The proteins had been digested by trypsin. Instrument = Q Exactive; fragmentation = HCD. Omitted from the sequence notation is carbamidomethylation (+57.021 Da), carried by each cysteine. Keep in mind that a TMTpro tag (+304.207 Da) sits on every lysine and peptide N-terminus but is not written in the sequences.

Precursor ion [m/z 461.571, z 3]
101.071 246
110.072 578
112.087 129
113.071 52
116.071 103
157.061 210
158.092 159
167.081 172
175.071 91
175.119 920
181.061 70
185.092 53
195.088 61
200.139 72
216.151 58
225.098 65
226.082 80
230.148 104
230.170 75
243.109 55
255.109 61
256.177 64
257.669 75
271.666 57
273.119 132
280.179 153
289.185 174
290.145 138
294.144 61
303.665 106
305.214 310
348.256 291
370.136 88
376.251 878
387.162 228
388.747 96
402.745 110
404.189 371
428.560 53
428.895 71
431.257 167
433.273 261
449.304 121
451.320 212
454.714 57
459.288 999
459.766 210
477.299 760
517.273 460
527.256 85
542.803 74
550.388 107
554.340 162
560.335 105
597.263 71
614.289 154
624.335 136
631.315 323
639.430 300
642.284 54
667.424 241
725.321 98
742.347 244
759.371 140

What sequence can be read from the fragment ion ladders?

Precursor m/z 461.571 at 3+ works out to 1381.691 Da neutral mass.

For the y series, read from the C-terminus and start from water plus a proton (19.018):
y1 175.119: +156.101 = R
y2 290.145: +115.026 = D
y3 404.189: +114.044 = N
y4 517.273: +113.084 = L/I
y5 631.315: +114.042 = N
y6 759.371: +128.056 = Q
From the final y ion to the full peptide (MH+): 623.33 = residues left unassigned

b ions in order from the N-terminus, measured from a proton (1.007):
b1 376.251: +375.244 = A with the terminal +304.21
b2 477.299: +101.048 = T
b3 624.335: +147.036 = M(+15.99)

The matching sequence is ATM[+15.9949]QNLNDR, which has a calculated mass of 1381.694 Da. The mass differences alone cannot distinguish L from I.

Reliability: near certain, 99%
What each peak is: y1 (175.12) | y2 (290.15) | y3 (404.19) | y4 (517.27) | y5 (631.32) | y6 (759.37) | b1 (376.25) | b2 (477.30) | b3 (624.34) | y1-NH3 (158.09) | y2-NH3 (273.12) | y3-NH3 (387.16) | y5-NH3 (614.29) | y6-NH3 (742.35) | b2-H2O (459.29) | b3-CH4SO (560.34) | a1 (348.26) | a2 (449.30) | int QN (243.11) | immonium Q (101.07) | immonium R-NH3 (112.09) | intact tag (305.21)